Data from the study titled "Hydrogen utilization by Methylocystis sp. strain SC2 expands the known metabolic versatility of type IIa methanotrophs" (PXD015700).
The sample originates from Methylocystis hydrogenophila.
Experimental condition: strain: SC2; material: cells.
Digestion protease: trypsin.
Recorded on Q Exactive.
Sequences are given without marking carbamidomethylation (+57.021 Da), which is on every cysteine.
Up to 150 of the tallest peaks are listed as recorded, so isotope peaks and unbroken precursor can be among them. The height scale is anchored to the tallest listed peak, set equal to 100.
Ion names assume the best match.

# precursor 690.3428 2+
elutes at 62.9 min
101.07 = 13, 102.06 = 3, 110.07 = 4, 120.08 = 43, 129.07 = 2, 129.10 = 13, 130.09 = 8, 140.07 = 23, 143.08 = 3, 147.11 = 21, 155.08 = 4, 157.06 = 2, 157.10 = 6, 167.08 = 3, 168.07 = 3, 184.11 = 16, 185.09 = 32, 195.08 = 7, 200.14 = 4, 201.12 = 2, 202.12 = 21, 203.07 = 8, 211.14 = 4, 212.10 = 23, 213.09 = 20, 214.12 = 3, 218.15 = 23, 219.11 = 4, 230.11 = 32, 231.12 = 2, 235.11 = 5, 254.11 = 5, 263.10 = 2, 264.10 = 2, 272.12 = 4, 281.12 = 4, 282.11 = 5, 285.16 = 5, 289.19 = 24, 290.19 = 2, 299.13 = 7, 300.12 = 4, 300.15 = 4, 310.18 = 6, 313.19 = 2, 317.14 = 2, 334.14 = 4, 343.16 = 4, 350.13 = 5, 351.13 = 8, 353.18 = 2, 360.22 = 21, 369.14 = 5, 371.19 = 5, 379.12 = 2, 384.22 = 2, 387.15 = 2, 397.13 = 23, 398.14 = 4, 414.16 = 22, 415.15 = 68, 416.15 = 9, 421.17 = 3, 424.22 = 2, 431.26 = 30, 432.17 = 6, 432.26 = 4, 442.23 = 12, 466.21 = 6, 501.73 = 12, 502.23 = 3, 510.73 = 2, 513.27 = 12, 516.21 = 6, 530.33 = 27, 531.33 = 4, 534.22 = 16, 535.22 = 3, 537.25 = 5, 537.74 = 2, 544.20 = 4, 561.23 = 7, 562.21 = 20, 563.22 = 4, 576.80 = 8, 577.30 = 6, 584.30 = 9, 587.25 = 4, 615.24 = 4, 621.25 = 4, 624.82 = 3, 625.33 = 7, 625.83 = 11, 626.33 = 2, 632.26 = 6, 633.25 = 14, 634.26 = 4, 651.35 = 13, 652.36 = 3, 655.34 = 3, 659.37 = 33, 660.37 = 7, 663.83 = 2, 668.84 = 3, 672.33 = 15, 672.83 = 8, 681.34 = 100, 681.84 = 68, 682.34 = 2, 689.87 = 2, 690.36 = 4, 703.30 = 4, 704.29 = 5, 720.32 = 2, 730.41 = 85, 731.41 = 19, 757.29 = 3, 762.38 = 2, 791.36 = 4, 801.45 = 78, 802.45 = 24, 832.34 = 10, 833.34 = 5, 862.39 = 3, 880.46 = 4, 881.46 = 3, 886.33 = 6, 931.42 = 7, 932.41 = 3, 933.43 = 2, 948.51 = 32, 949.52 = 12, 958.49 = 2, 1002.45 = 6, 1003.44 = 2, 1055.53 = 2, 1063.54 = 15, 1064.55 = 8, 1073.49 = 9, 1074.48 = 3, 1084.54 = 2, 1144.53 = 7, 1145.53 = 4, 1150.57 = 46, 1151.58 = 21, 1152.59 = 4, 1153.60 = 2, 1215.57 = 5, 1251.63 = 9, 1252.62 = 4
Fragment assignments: 147.11: y1 | 218.15: y2 | 289.19: y3 | 360.22: y4 | 431.26: y5 | 530.33: y6 | 659.37: y7 | 730.41: y8 | 801.45: y9 | 948.51: y10 | 1063.54: y11 | 1150.57: y12 | 1251.63: y13 | 230.11: b2 | 317.14: b3 | 432.17: b4 | 129.10: y1-H2O | 130.09: y1-NH3 | 200.14: y2-H2O | 201.12: y2-NH3 | 212.10: b2-H2O | 213.09: b2-NH3 | 299.13: b3-H2O | 300.12: b3-NH3 | 414.16: b4-H2O | 415.15: b4-NH3 | 561.23: b5-H2O | 562.21: b5-NH3 | 632.26: b6-H2O | 633.25: b6-NH3 | 703.30: b7-H2O | 704.29: b7-NH3 | 832.34: b8-H2O | 931.42: b9-H2O | 1002.45: b10-H2O | 1003.44: b10-NH3 | 1073.49: b11-H2O | 1144.53: b12-H2O | 1215.57: b13-H2O | 101.07: a1 | 202.12: a2 | 681.34: precursor-H2O++ | 143.08: AA internal | 203.07: SD internal | 214.12: AAA internal | 219.11: FA internal | 235.11: DF-CO internal | 254.11: AAE-H2O internal | 263.10: DF internal | 272.12: AAE internal | 285.16: AAAA internal | 300.15: AEV internal | 313.19: VAAA internal | 334.14: DFA internal | 350.13: SDF internal | 371.19: AAEV internal | 421.17: SDFA internal | 102.06: E immonium | 120.08: F immonium | 231.12: b2 13C | 290.19: y3 13C | 416.15: b4-NH3 13C | 432.26: y5 13C | 531.33: y6 13C | 563.22: b5-NH3 13C | 634.26: b6-NH3 13C | 660.37: y7 13C | 681.84: precursor-H2O++ 13C | 682.34: precursor-H2O++ 13C2 | 731.41: y8 13C | 802.45: y9 13C | 949.52: y10 13C | 1064.55: y11 13C | 1145.53: b12-H2O 13C | 1151.58: y12 13C | 1252.62: y13 13C
Candidate: QTSDFAAEVAAAAK
Confidence: 99%
Modifications: none
Monoisotopic mass: 1378.6729 Da
Explained intensity: 74%
Bonds covered: 13 of 13
Stretches of unproven order: none